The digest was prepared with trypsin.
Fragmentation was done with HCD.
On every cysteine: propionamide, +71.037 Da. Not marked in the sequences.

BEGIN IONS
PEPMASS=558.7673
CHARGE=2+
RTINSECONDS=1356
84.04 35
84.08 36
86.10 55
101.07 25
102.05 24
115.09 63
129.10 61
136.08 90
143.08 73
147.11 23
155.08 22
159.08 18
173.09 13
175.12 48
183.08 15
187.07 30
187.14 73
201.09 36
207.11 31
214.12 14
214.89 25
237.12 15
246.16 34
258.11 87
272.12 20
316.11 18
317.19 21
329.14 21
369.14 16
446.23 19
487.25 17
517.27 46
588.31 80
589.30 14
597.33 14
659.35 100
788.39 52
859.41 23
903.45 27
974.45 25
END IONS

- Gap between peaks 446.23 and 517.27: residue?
  Delta = 71.04; match: alanine (A) (residue mass 71.04).

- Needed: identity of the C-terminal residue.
  Arginine, written R.

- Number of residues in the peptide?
  Peptide length = 11 residues.

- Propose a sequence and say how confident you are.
    QEEAAAAEAAR (95%)
  QEAEAAAEAAR (5%)
These differ by one swap of neighbours.

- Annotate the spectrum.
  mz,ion
659.35,y7+
258.11,b2+
588.31,y6+
175.12,y1+
517.27,y5+
84.04,E-H2O immonium
246.16,y2+
101.07,a1+
102.05,E immonium
317.19,y3+
272.12,int(EAA)
446.23,y4+
369.14,b3-H2O+
214.12,int(AAA)

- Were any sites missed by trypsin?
  It has none.

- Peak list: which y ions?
  y1, y2, y3, y4, y5, y6 and y7.